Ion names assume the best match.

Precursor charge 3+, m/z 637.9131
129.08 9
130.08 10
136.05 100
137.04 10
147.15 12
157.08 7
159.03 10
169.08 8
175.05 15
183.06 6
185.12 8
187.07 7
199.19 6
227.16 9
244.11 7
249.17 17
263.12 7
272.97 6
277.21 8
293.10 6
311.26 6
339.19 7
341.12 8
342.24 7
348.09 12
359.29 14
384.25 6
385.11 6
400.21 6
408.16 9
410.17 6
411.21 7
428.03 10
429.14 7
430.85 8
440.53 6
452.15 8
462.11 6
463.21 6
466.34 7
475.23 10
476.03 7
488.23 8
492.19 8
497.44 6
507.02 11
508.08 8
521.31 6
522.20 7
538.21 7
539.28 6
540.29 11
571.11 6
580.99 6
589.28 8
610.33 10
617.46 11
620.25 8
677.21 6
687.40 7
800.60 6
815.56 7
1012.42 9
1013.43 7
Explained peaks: -
Possible identities: unidentified

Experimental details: Organism(s): Mus musculus. Mass spectrometer used: Orbitrap Fusion Lumos. Expect fragment mass errors of up to 0.5 m/z.